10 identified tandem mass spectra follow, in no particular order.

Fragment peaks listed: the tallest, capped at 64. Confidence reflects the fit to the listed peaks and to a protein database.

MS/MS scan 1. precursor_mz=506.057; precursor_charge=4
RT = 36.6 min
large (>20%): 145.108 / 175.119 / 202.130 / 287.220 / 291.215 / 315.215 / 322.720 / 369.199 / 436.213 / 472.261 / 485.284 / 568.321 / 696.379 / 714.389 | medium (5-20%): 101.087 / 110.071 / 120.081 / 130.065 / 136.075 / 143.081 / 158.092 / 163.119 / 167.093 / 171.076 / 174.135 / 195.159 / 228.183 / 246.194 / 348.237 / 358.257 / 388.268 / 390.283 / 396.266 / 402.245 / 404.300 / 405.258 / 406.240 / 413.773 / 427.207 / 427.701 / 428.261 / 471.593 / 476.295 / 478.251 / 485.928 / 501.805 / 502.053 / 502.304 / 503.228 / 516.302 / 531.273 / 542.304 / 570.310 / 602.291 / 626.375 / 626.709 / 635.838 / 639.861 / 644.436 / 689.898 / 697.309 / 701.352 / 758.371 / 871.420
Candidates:
1. [iTRAQ4plex]-K[iTRAQ4plex]LNVTEQEK[iTRAQ4plex]IDK[iTRAQ4plex] [probable]
Molecular formula: C78[13C]12H157N21[15N]4O26 | Matched intensity: 22% | Bonds covered: 5 of 11
Fragment ions: 291.22 y1+; 322.72 b3++; 145.11 cleaved tag; 639.86 y8++; 502.05 precursor-NH3++++ M+1; 502.30 y3-NH3+; 501.81 precursor-NH3++++; 413.77 b5-H2O++; 516.30 y6-NH3++; 406.24 y2+; 396.27 y4++; 644.44 b3+

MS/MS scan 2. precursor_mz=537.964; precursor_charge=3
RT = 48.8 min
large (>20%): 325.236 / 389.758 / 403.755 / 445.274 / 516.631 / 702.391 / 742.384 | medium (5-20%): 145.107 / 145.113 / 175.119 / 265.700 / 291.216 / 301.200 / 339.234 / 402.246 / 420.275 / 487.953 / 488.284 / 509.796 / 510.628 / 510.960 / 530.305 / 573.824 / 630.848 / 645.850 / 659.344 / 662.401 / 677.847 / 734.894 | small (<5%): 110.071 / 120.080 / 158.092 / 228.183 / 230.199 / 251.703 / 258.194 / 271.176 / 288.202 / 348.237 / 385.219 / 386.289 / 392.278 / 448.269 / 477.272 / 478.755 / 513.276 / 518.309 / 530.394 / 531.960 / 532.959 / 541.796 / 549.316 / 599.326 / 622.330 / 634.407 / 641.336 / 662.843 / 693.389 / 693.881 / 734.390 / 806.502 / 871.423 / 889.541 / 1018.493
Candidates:
1. [iTRAQ4plex]-IK[iTRAQ4plex]FEM[Oxidation]EQNLR [secure]
Molecular formula: C65[13C]6H118N18[15N]2O20S | Matched intensity: 56% | Bonds covered: 9 of 9
Fragment ions: 516.63 precursor-CH4SO+++; 403.76 b4++; 742.38 y6-CH4SO+; 530.31 y4+; 645.85 y9-CH4SO++; 659.34 y5+; 339.23 b3++; 175.12 y1+; 402.25 y3+; 265.70 b2++; 677.85 y9++; 477.27 b5++; 258.19 b1+; 513.28 y4-NH3+; 385.22 y3-NH3+; 158.09 y1-NH3+; 806.50 b4+; 288.20 y2+; 662.84 b8++; 549.32 int K[iTRAQ4plex]FE; 531.96 precursor-H2O+++; 1018.49 y8-CH4SO+; 889.54 b5-CH4SO+; 120.08 immonium F; 530.39 b2+; 271.18 y2-NH3+; 641.34 y5-H2O+; 541.80 b6++; 871.42 y7-CH4SO+; 230.20 a1+

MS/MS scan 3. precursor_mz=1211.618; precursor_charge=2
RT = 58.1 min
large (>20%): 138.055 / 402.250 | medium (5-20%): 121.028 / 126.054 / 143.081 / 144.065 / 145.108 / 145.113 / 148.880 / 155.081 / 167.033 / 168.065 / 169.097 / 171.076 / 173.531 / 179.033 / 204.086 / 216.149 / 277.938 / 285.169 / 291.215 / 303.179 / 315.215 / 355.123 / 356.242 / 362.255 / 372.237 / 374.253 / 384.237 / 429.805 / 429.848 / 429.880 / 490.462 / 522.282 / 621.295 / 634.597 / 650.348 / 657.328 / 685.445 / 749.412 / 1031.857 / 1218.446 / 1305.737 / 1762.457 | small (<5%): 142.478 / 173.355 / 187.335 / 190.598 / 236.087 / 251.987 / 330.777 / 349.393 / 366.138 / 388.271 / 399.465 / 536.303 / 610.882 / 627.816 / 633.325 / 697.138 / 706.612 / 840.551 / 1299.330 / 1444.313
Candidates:
1. [iTRAQ4plex]-ASVPTIQDQASAMQLSQC[Carbamidomethyl]AK[iTRAQ4plex] [probable]
Molecular formula: C95[13C]6H172N28[15N]2O34S2 | Matched intensity: 23% | Bonds covered: 7 of 19
Fragment ions: 402.25 b3+; 374.25 a3+; 291.22 y1+; 303.18 b2+; 384.24 b3-H2O+; 216.15 b1+; 522.28 y3+; 362.26 y2+; 285.17 b2-H2O+; 650.35 y4+; 633.33 y4-NH3+

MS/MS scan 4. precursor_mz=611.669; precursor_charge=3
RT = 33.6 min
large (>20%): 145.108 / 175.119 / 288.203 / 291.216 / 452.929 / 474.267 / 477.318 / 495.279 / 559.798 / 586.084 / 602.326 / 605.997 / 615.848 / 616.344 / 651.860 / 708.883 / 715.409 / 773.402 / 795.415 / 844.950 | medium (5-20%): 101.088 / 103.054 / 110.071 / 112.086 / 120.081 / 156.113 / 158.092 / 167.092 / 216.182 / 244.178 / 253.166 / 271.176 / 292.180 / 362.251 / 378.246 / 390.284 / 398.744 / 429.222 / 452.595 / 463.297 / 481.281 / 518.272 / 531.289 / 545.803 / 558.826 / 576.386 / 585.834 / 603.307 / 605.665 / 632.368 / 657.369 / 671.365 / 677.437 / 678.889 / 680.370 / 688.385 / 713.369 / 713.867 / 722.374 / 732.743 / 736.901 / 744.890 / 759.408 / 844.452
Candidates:
1. [iTRAQ4plex]-VTEENK[iTRAQ4plex]ELANELR [secure]
Molecular formula: C72[13C]6H133N21[15N]2O27 | Matched intensity: 59% | Bonds covered: 12 of 12
Fragment ions: 288.20 y2+; 795.42 y12++; 175.12 y1+; 616.34 b8++; 615.85 y9++; 773.40 b11++; 606.00 precursor-NH3+++; 559.80 b7++; 145.11 cleaved tag; 495.28 b6++; 715.41 y6+; 708.88 b10++; 474.27 b3+; 602.33 y5+; 651.86 b9++; 271.18 y2-NH3+; 603.31 b4+; 680.37 y10++; 158.09 y1-NH3+; 531.29 y4+; 605.67 precursor-H2O+++; 744.89 y11++; 244.18 b1+; 844.45 y7+; 671.37 y10-H2O++; 558.83 y8++; 112.09 immonium R-NH3; 216.18 a1+

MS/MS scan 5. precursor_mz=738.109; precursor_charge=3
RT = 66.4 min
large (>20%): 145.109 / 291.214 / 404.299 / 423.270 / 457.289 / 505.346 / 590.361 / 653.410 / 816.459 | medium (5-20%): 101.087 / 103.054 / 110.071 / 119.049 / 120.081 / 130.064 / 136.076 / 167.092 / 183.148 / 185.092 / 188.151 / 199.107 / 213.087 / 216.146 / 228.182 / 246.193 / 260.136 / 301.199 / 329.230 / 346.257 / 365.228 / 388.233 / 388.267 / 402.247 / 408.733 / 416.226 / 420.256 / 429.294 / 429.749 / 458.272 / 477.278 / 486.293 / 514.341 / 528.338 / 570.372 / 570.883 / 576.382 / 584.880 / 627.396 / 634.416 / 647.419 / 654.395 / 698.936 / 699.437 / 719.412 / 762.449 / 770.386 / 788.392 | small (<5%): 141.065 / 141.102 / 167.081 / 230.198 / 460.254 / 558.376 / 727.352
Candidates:
1. [iTRAQ4plex]-DTVIK[iTRAQ4plex]PLLVEPEGLEK[iTRAQ4plex] [secure]
Molecular formula: C93[13C]9H174N21[15N]3O29 | Matched intensity: 36% | Bonds covered: 11 of 15
Fragment ions: 291.21 y1+; 423.27 b5++; 145.11 cleaved tag; 816.46 y6+; 590.36 y4+; 528.34 b7++; 584.88 b8++; 402.25 y2-H2O+; 420.26 y2+; 699.44 b10++ M+1; 698.94 b10++; 634.42 b9++; 260.14 b1+; 408.73 y6++; 719.41 y5+; 460.25 b3+

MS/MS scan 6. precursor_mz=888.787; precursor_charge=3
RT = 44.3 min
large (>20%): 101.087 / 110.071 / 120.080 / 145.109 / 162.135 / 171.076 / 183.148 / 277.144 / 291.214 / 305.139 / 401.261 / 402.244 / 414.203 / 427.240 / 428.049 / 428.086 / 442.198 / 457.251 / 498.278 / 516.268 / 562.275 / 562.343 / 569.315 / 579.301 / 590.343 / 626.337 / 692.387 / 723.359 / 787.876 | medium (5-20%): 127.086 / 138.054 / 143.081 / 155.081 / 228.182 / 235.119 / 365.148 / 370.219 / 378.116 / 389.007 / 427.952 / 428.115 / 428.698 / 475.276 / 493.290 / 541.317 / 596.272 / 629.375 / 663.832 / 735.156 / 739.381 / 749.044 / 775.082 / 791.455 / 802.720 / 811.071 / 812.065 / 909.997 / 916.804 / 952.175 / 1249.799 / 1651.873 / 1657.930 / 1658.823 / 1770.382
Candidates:
1. [iTRAQ4plex]-C[Carbamidomethyl]HPGYK[iTRAQ4plex]PTTDEPTTVIC[Carbamidomethyl]QK[iTRAQ4plex] [secure]
Molecular formula: C107[13C]9H186N29[15N]3O35S2 | Matched intensity: 53% | Bonds covered: 10 of 18
Fragment ions: 145.11 cleaved tag; 692.39 y4+; 291.21 y1+; 442.20 b2+; 579.30 y3+; 402.24 y2-NH3+; 305.14 b1+; 723.36 b10++; 277.14 a1+; 590.34 int PGYK[iTRAQ4plex]; 414.20 a2+; 110.07 immonium H; 787.88 b11++; 562.28 y3-NH3+; 401.26 y2-H2O+; 516.27 b6++; 791.46 y5+; 235.12 int HP; 155.08 int PG; 127.09 int PG-CO; 596.27 b4+; 493.29 int GYK[iTRAQ4plex]

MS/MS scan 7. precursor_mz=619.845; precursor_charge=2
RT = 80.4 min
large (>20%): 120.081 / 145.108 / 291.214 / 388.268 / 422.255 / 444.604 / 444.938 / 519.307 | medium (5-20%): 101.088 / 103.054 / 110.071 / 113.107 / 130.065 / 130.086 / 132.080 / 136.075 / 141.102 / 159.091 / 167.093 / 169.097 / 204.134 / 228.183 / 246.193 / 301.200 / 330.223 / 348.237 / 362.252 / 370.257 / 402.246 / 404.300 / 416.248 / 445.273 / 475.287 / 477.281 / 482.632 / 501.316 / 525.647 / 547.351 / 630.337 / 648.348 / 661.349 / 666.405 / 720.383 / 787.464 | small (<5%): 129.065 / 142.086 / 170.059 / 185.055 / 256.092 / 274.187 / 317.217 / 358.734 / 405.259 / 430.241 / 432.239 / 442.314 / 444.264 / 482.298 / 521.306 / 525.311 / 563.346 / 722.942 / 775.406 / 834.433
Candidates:
1. [iTRAQ4plex]-LFWEPMK[iTRAQ4plex] [secure]
Molecular formula: C55[13C]6H91N11[15N]2O12S | Matched intensity: 41% | Bonds covered: 5 of 6
Fragment ions: 519.31 y3+; 291.21 y1+; 145.11 cleaved tag; 120.08 immonium F; 422.26 y2+; 630.34 y4-H2O+; 720.38 b4+; 159.09 immonium W; 648.35 y4+; 274.19 y1-NH3+; 563.35 a3+; 405.26 b2+; 834.43 y5+

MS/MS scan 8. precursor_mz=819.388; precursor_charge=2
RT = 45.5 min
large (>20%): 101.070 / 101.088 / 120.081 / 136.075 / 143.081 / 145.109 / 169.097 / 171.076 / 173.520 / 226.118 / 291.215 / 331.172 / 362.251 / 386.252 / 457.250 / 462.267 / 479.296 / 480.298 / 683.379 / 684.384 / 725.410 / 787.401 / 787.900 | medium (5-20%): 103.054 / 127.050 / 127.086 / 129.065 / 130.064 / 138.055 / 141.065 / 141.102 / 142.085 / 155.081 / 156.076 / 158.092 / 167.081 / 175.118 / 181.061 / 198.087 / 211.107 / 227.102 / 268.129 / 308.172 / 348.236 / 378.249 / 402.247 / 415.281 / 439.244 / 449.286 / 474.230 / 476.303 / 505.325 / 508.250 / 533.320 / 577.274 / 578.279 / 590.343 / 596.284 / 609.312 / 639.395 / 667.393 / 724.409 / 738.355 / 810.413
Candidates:
1. [iTRAQ4plex]-IGAFGYM[Oxidation]EC[Carbamidomethyl]SAK[iTRAQ4plex] [probable]
Molecular formula: C66[13C]6H112N16[15N]2O21S2 | Matched intensity: 31% | Bonds covered: 8 of 11
Fragment ions: 291.22 y1+; 145.11 cleaved tag; 120.08 immonium F; 386.25 b3+; 787.90 precursor-CH4SO++ M+1; 362.25 y2+; 136.08 immonium Y; 787.40 precursor-CH4SO++; 449.29 y3+; 609.31 y4+; 590.34 b5+; 505.33 a4+; 738.36 y5+; 533.32 b4+

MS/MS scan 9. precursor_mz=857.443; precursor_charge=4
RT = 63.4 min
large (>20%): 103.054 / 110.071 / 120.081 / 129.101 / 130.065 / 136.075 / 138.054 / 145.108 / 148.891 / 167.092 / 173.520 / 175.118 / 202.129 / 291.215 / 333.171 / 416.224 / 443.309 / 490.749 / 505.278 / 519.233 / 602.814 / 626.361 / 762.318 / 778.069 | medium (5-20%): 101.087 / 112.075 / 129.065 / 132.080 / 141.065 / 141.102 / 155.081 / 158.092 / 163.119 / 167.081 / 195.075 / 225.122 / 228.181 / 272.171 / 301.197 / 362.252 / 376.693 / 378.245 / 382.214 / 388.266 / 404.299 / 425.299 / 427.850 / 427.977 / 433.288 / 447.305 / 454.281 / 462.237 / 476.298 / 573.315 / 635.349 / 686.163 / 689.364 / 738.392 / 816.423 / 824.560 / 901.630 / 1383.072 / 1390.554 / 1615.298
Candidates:
1. [iTRAQ4plex]-GMADQDGLK[iTRAQ4plex]PTIDK[iTRAQ4plex]PSEDSPPLEMLGPR [probable]
Molecular formula: C139[13C]9H244N37[15N]3O48S2 | Matched intensity: 29% | Bonds covered: 9 of 27
Fragment ions: 519.23 b4+; 602.81 b9++; 762.32 b6+; 145.11 cleaved tag; 175.12 y1+; 505.28 y9++; 443.31 int GLK[iTRAQ4plex]; 202.13 b1+; 333.17 b2+; 573.32 y5+; 158.09 y1-NH3+; 272.17 y2+

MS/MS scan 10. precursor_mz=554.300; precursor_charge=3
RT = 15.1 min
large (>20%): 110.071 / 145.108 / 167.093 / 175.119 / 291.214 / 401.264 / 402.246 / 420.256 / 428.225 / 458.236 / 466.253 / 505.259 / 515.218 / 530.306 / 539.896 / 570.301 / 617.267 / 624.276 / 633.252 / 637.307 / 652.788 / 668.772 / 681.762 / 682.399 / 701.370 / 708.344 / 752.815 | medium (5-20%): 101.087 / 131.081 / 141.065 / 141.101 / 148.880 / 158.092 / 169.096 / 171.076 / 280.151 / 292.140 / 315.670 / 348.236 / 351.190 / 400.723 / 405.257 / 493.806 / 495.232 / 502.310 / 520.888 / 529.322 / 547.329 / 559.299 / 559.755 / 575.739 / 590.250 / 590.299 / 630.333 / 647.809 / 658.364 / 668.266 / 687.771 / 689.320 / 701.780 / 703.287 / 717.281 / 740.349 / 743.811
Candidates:
1. [iTRAQ4plex]-REEAAVDAQQQK[iTRAQ4plex] [secure]
Molecular formula: C63[13C]6H117N21[15N]2O24 | Matched intensity: 35% | Bonds covered: 7 of 11
Fragment ions: 291.21 y1+; 458.24 b7++; 402.25 y2-NH3+; 701.37 b5+; 530.31 y3-NH3+; 145.11 cleaved tag; 401.26 y2-H2O+; 280.15 b3++; 529.32 y3-H2O+; 351.19 b5++; 658.36 y4-NH3+; 315.67 b4++; 630.33 b4+; 400.72 b6++; 559.30 b3+; 547.33 y3+

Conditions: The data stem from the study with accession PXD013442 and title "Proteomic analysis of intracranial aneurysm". In terms of species, the sample is from Homo sapiens. The enzyme used for digestion was trypsin. Data were collected with HCD fragmentation on LTQ Orbitrap.